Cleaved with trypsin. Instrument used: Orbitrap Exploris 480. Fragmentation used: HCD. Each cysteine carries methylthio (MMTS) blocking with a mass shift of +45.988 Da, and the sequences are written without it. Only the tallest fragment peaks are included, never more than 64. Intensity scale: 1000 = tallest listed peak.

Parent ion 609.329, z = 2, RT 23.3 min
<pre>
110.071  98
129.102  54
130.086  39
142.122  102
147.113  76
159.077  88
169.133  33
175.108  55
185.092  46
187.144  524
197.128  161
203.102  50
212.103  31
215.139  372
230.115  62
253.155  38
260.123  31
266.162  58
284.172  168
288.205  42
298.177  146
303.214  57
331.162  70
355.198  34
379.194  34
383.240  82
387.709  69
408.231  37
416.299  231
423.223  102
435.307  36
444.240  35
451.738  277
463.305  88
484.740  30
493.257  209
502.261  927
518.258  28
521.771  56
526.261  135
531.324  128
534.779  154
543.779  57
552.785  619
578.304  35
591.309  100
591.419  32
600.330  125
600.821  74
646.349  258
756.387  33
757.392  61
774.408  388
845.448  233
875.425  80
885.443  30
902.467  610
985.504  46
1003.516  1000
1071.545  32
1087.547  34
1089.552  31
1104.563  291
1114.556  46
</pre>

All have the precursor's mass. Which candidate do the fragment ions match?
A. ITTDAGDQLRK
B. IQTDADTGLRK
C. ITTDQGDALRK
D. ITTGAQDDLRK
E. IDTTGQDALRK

Chosen: D (ITTGAQDDLRK). Matched b and y ion counts: 11 for A, 6 for B, 11 for C, 18 for D and 6 for E.

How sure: 99%
Annotated peaks: y1-18 129.102 | y1-17 130.086 | y1 147.113 | internal TG 159.077 | internal TT-28 175.108 | internal TT-18 185.092 | a2 187.144 | b2-18 197.128 | internal TT 203.102 | internal TGA-18 212.103 | b2 215.139 | internal TGA 230.115 | internal TTG 260.123 | b3-18 298.177 | y2 303.214 | internal TTGA 331.162 | b4-18 355.198 | y6-17^2 379.194 | y6^2 387.709 | y3 416.299 | y7^2 423.223 | b5 444.240 | y8^2 451.738 | y9-18^2 493.257 | y9^2 502.261 | y4 531.324 | y10-18^2 543.779 | y10^2 552.785 | precursor-17^2 600.821 | y5 646.349 | y6-17 757.392 | y6 774.408 | y7 845.448 | y8-17 885.443 | y8 902.467 | y9-18 985.504 | y9 1003.516 | b10 1071.545 | y10-17 1087.547 | y10 1104.563